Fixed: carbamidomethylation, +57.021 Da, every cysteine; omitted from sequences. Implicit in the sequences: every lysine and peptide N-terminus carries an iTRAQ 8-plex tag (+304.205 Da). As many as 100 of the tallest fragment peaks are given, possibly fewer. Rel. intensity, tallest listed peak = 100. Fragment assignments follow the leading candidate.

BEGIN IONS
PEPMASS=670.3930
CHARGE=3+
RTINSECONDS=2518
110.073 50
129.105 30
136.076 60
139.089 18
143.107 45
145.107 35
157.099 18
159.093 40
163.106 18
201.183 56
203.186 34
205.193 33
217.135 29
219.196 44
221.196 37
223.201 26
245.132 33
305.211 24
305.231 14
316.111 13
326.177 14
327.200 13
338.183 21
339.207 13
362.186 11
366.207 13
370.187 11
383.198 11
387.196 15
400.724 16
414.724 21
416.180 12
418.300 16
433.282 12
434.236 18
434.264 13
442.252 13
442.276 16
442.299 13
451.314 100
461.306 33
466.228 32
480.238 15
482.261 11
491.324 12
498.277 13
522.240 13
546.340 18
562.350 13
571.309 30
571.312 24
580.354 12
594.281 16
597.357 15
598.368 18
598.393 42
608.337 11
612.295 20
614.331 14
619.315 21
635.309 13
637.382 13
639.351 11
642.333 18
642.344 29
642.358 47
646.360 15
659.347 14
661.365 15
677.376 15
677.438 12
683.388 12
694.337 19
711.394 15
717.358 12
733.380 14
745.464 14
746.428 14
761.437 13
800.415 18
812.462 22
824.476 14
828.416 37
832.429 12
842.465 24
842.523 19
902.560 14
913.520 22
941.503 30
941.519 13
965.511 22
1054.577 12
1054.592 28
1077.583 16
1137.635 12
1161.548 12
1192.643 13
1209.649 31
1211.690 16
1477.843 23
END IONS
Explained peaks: 451.31 [y(1) +K] | 598.39 [y(2) +F] | 745.46 [y(3) +F] | 842.52 [y(4) +P] | 442.28 [b(1) +H] | 571.31 [b(2) +E] | 642.36 [b(3) +A] | 828.42 [b(4) +W] | 414.72 [b(4)^2] | 941.52 [b(5) +L] | 1054.59 [b(6) +L] | 110.07 [immonium H] | 159.09 [immonium W]
Best candidate: HEAWLLLPFFK (99%)
Modified residues: only the fixed ones
Explained intensity: 21%
From protein: non-specific serine/threonine protein kinase (STK16, A0ABI8A3K1)
Protein positions: 92-102
Species: Felis catus
Precursor neutral mass: 2008.157 Da

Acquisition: The sample material stems from Felis catus. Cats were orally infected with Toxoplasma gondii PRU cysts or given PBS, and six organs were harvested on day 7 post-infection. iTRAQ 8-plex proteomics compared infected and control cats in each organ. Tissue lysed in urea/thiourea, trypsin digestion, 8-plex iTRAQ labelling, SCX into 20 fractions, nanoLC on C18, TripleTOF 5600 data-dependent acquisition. Conditions of this sample: time: 7 days post-infection. Proteolytic enzyme: trypsin. What were the spectra measured on? TripleTOF 5600.